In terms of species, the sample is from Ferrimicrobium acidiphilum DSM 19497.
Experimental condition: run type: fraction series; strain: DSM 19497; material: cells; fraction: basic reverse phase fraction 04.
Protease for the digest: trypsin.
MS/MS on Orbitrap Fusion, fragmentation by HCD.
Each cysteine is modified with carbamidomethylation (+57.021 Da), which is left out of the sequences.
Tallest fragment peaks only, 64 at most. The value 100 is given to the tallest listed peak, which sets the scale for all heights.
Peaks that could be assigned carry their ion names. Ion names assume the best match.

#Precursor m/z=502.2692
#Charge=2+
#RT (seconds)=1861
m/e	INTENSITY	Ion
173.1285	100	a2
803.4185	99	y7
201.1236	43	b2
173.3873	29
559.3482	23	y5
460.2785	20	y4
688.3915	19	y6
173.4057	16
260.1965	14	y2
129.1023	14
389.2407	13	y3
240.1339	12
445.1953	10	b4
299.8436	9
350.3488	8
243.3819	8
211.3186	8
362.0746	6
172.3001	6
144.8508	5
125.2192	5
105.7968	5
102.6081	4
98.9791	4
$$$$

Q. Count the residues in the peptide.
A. 9 amino acid residues.

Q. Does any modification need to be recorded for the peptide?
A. No modifications to list.

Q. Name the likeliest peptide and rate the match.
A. SLDEVAEKL
How sure: 99%
Alternatives: none close

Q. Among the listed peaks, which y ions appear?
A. y2, y3, y4, y5, y6 and y7.

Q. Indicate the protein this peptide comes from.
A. DNA-directed RNA polymerase subunit alpha (rpoA, A0A0D8FWV2), residues 293 to 301.